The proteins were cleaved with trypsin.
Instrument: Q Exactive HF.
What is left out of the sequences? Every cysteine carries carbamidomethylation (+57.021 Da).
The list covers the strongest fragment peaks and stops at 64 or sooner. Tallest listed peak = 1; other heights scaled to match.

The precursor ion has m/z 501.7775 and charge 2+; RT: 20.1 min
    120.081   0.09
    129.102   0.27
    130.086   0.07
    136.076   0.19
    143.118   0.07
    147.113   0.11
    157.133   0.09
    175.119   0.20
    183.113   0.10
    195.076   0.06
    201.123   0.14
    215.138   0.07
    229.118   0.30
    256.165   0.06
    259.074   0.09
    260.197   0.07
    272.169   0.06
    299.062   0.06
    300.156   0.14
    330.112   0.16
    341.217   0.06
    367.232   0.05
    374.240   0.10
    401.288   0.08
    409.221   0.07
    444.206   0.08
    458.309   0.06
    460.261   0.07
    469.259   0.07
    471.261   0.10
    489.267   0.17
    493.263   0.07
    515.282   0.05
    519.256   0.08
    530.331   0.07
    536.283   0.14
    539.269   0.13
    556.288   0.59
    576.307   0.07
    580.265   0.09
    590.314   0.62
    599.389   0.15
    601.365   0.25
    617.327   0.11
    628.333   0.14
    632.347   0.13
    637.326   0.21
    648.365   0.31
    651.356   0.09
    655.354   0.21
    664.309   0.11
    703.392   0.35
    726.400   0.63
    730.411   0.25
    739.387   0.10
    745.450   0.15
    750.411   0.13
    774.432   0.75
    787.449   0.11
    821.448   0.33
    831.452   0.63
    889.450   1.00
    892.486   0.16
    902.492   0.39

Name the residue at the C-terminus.
Lysine [K].

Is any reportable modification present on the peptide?
No modification to report.

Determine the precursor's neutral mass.
The expression (m/z − 1.00728) × 2 evaluates to 1001.540 Da.

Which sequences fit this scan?
LDALTDNIK
Certainty: confident
Competing matches: none close

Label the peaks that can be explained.
y_1+	147.113
y_2+	260.197
y_3+	374.240
y_4+	489.267
y_5+	590.314
y_6+	703.392
y_7+	774.432
y_8+	889.450
b_2+	229.118
b_3+	300.156
y_1-H2O+	129.102
y_1-NH3+	130.086
y_4-H2O+	471.261
a_2+	201.123
prec-NH3++	493.263
int. LTDN	444.206

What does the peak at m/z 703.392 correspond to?
The peak at m/z 703.392 is assigned to y_6+, which represents the last 6 residues (LTDNIK), charge 1+.

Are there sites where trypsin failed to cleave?
Count: 0.

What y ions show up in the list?
y1, y2, y3, y4, y5, y6, y7 and y8.